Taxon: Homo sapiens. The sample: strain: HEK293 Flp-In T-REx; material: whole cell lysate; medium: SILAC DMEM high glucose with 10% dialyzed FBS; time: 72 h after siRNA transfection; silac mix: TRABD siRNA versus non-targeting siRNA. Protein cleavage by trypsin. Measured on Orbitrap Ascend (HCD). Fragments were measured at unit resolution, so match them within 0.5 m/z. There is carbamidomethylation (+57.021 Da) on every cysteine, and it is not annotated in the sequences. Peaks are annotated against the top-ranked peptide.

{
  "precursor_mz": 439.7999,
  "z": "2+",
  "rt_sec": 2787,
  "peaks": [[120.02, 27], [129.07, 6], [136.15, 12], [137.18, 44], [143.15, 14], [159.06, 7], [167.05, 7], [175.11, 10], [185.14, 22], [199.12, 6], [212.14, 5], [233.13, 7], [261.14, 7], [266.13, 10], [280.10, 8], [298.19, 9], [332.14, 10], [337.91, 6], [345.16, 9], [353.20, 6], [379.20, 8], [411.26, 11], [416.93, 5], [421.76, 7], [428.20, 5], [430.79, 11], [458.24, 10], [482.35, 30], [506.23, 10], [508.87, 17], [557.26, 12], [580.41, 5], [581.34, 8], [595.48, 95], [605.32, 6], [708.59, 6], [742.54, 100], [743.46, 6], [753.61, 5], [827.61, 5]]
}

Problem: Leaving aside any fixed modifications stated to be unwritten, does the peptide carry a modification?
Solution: Yes, a heavy SILAC label on K1 and a heavy SILAC label on R7.

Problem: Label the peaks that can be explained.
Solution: immonium F at 120.02, y1-H2O at 167.05, y1 at 185.14, b2-H2O at 266.13, y2 at 298.19, b3-H2O at 379.20, y3 at 411.26, parent-H2O 2+ at 430.79, y4 at 482.35, b5 at 581.34, y5 at 595.48, y6 at 742.54, y6 iso1 at 743.46

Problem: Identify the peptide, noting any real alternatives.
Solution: K[Label:13C(6)15N(2)]FLALLR[Label:13C(6)15N(4)] (confident)

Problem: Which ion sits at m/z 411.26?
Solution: That's y3 at m/z 411.26, in other words the last 3 residues (LLR), charge 1+.

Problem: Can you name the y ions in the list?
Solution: y1, y2, y3, y4, y5 and y6.

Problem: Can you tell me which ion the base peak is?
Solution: The peak at m/z 742.54 belongs to y6, i.e. the last 6 residues (FLALLR), charge 1+.

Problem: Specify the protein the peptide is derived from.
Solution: Vesicle-fusing ATPase (NSF, P46459), residues 728 to 734.